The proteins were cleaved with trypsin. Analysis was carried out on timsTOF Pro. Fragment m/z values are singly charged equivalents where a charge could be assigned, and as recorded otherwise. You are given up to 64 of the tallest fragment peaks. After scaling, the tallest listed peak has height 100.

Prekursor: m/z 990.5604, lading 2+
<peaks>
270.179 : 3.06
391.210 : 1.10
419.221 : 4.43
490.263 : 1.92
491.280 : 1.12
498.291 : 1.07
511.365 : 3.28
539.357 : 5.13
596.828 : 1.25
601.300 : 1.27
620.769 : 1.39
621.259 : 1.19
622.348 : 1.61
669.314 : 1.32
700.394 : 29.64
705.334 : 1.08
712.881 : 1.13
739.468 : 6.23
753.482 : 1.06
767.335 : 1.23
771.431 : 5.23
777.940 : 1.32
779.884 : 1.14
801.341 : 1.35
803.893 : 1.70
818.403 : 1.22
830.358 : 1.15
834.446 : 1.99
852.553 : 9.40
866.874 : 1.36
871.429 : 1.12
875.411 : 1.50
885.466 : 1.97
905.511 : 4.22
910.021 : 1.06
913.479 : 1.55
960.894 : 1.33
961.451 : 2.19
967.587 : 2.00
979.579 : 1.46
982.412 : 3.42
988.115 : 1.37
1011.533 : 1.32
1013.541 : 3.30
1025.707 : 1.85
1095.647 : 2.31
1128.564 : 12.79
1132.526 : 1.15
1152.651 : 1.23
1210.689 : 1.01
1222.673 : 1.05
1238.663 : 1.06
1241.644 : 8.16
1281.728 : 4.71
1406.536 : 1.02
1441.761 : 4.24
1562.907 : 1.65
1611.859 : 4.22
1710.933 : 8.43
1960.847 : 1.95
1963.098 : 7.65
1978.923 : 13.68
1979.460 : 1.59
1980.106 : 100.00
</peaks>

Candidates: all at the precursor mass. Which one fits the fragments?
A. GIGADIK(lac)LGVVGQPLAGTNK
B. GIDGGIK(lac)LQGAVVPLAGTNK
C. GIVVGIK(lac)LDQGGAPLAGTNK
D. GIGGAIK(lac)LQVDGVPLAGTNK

(C)
b and y ions with a match: 7 for A, 5 for B, 20 for C and 4 for D.

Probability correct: 0.90
Identified fragments: b(3) at 270.179, y(4) at 419.221, y(5) at 490.263, b(6) at 539.357, b(12)-NH3²⁺ at 596.828, y(7) at 700.394, y(14)-NH3²⁺ at 712.881, b(7) at 739.468, y(8) at 771.431, y(15)²⁺ at 777.940, b(8) at 852.553, y(10) at 885.466, y(18)²⁺ at 905.511, b(9) at 967.587, y(11) at 1013.541, b(10) at 1095.647, y(12) at 1128.564, b(11) at 1152.651, y(13) at 1241.644, y(14) at 1441.761, y(16) at 1611.859, y(17) at 1710.933, p at 1980.106